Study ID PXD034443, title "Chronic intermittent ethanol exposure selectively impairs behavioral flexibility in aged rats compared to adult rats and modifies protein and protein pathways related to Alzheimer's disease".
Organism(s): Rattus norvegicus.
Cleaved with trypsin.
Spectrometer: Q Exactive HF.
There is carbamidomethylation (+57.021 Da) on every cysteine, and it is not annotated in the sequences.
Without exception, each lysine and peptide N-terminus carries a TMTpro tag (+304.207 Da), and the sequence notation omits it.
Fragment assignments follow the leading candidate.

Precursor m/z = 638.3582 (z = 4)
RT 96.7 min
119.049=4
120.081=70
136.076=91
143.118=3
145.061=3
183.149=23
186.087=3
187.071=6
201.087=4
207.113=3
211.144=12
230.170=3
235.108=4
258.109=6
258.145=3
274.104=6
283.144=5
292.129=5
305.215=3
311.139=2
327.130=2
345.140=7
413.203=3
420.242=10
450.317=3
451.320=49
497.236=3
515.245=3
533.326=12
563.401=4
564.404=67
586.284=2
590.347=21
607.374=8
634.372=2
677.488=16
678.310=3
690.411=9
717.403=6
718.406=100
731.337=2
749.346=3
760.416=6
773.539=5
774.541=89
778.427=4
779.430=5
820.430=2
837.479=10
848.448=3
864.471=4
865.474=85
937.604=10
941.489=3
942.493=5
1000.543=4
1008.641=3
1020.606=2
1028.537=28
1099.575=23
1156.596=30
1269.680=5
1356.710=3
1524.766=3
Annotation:
y(1) +K	451.320
y(2) +I	564.404
y(3) +I	677.488
y(4) +P	774.541
y(5) +Y	937.604
y(6) +A	1008.641
b(1) +D	420.242
b(2) +L	533.326
b(3) +G	590.347
b(4) +Q	718.406
b(5) +F	865.474
b(6) +Y	1028.537
b(7) +A	1099.575
b(8) +G	1156.596
b(9) +L	1269.680
b(10) +S	1356.710
y(16)-H2O^2	1000.543
b(5)-NH3	848.448
b(12)-H2O	1524.766
a(4)	690.411
a(5)	837.479
internal SG	145.061
internal PI-CO	183.149
internal GQ	186.087
internal GE	187.071
internal EA	201.087
internal YA-CO	207.113
internal PI	211.144
internal YA	235.108
internal GEA	258.109
internal GLS	258.145
internal SGE	274.104
internal FY-CO	283.144
internal YAG	292.129
internal FY	311.139
internal SGEA	345.140
imm(F)	120.081
imm(Y)	136.076
whole tag	305.215
Hits:
  DLGQFYAGLSGEAYPIIK (99%)
Chemical formula: C107[13C]14H186N22[15N]4O33 | Calculated monoisotopic mass: 2549.4027 Da | Share of listed intensity explained: 90% | Cleavages seen: 16 of 17 | Protein match: RCG25289 (Epm2aip1, A6I3J2) | Measured neutral mass: 2549.404 Da | Order not fixed by the main ion series: G11-E12